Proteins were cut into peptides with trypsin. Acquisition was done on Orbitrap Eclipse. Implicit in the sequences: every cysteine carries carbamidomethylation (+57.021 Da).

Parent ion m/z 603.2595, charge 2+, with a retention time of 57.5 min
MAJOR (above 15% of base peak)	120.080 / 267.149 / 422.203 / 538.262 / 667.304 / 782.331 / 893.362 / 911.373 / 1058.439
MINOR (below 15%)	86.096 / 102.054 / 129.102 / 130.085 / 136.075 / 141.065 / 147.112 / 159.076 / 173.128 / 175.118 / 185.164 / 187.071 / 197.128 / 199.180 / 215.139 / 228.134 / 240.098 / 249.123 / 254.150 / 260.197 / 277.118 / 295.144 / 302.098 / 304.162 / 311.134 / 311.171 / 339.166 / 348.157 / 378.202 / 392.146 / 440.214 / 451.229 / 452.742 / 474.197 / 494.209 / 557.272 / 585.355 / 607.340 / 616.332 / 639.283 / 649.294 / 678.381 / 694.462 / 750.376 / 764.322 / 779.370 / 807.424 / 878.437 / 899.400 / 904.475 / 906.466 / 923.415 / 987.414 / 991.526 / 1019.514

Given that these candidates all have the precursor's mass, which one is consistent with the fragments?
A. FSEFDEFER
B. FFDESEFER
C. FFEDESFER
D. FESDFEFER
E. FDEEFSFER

Option C, FFEDESFER. Matched b and y ions per candidate: 5 for A, 7 for B, 9 for C, 5 for D and 6 for E.

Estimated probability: 0.99
Identified fragments:
y1	175.118
y2	304.162
y3	451.229
y4	538.262
y5	667.304
y6	782.331
y7	911.373
y8	1058.439
b2	295.144
y5-H2O	649.294
y6-H2O	764.322
y7-H2O	893.362
a2	267.149
int(FE-CO)	249.123
int(FE)	277.118
int(FED)	392.146
immonium E	102.054
immonium F	120.080